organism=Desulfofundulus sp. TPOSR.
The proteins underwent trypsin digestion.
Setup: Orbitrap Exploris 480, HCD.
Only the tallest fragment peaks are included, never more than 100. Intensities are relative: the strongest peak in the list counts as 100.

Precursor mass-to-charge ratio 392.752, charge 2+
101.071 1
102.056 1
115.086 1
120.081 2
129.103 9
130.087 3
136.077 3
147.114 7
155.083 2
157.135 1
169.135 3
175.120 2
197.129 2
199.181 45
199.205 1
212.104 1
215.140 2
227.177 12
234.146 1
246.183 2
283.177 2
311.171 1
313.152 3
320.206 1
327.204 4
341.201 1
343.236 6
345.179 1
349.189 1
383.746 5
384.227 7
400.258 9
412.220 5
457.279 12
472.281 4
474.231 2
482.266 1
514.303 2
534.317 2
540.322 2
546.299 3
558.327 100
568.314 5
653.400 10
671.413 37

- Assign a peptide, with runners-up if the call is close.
  ILTGGPVK (99%)

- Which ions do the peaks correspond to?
  129.103 (y1-H2O), 130.087 (y1-NH3), 147.114 (y1), 155.083 (internal GP), 169.135 (internal PV-CO), 197.129 (internal PV), 199.181 (a2), 212.104 (internal GGP), 215.140 (internal LT), 227.177 (b2), 246.183 (y2), 311.171 (internal GGPV), 313.152 (internal TGGP), 327.204 (y7-H2O++), 343.236 (y3), 383.746 (precursor-H2O++), 400.258 (y4), 457.279 (y5), 540.322 (y6-H2O), 558.327 (y6), 653.400 (y7-H2O), 671.413 (y7)

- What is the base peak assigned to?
  The ion observed at m/z 558.327 is y6. It represents the last 6 residues (TGGPVK), charge 1+.

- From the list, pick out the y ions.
  y1, y2, y3, y4, y5, y6 and y7.